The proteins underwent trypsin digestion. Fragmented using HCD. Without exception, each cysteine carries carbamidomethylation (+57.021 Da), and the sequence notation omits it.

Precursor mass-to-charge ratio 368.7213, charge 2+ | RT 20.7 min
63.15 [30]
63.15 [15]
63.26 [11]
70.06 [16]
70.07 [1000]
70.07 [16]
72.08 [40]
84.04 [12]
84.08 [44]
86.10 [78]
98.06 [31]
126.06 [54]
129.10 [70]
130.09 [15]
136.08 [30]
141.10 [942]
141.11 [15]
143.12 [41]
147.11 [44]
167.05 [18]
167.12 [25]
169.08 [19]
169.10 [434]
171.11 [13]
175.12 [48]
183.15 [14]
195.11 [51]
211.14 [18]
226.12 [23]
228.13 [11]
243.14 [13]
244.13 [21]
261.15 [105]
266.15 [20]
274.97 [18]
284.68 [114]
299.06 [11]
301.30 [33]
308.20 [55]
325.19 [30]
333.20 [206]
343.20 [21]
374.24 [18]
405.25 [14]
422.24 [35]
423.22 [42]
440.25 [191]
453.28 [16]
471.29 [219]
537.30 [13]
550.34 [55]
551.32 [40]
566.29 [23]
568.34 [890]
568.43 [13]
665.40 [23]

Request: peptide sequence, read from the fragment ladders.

Precursor m/z 368.7213, charge 2+, neutral mass 735.428 Da.

y series (read from the C-terminus; start 19.018, water plus a proton):
y1 147.11: +128.09 = K
y2 261.15: +114.04 = N
y3 374.24: +113.09 = L/I
y4 471.29: +97.05 = P
y5 568.34: +97.05 = P
y6 665.40: +97.06 = P
The last y ion falls 71.04 short of MH+, which corresponds to A

From a start of one proton (1.007), the b ions read from the N-terminal end:
b2 169.10: +168.09 = a gap that may be A + P (this step gives no order)
b3 266.15: +97.05 = P

The match is the peptide APPPINK. Its calculated mass is 735.428 Da. The mass differences alone cannot distinguish L from I.

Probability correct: 99%
Interpreted peaks:
70.07  imm P
84.08  imm K-NH3
86.10  imm L/I
129.10  y1-H2O
130.09  y1-NH3
141.10  a2
147.11  y1
167.12  internal-PP-CO
169.10  b2
183.15  internal-PI-CO
195.11  internal-PP
211.14  internal-PI
228.13  internal-IN
243.14  y2-H2O
244.13  y2-NH3
261.15  y2
266.15  b3
284.68  y5²⁺
308.20  internal-PPI
325.19  internal-PIN
333.20  y6²⁺
374.24  y3
405.25  internal-PPPI
422.24  internal-PPIN
453.28  y4-H2O
471.29  y4
551.32  y5-NH3
568.34  y5
665.40  y6